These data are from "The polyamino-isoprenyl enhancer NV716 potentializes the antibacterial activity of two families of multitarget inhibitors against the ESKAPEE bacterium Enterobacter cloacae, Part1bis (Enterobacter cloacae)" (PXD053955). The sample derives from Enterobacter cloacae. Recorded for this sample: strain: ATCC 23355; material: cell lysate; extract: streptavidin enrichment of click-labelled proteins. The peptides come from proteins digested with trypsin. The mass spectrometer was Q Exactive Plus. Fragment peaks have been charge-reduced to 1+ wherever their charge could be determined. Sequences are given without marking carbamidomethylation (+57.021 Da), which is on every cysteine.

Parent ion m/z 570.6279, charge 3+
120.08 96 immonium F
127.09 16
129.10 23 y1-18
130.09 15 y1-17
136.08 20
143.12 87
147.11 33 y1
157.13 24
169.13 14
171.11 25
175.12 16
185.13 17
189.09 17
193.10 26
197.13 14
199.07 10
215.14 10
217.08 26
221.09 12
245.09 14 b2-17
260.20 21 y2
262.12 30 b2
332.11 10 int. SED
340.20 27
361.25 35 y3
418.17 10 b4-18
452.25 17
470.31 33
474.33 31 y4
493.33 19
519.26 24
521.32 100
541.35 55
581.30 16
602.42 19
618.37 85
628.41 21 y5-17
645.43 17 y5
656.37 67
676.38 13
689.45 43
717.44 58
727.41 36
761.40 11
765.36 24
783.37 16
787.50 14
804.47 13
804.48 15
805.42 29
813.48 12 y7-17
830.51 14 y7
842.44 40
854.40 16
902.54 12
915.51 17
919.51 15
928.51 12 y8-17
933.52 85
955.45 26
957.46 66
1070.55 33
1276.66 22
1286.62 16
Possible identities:
* FNSSLSEDGQK(+43.01)LTLK [0.90]
Molecular formula: C73H120N20O27
Theoretical neutral mass: 1708.8632 Da
Precursor mass error: -0.8 ppm
Intensity explained: 22%
Bonds covered: 7 of 14
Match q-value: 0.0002
Observed mass: 1708.862 Da
Stretches of unproven order: F1-N2, S3-D8, G9-Q10